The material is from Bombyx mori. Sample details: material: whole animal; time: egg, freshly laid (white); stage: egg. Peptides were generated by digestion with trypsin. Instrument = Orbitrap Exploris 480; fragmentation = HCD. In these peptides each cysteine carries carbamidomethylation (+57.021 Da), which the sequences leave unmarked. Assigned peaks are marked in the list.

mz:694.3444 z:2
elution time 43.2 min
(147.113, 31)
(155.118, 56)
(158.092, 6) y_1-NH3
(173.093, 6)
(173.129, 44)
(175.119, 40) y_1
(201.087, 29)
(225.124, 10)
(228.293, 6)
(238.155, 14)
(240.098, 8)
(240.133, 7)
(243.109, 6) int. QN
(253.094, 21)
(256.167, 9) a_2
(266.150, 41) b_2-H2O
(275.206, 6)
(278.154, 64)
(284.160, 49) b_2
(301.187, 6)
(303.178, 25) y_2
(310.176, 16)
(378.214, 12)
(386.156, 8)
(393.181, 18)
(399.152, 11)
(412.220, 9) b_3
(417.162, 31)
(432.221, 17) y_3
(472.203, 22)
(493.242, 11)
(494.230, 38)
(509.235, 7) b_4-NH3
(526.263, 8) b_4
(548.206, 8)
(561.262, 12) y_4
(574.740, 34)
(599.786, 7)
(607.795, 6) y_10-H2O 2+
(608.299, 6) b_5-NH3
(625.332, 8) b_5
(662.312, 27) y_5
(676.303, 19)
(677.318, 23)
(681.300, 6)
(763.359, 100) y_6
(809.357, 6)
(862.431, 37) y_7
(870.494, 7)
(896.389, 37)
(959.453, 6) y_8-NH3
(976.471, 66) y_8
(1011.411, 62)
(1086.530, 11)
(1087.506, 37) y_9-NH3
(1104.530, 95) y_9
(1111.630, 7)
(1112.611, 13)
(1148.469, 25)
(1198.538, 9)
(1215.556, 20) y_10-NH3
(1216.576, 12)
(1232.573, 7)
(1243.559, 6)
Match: [Acetyl]-LQQNVTTEEQR (0.70)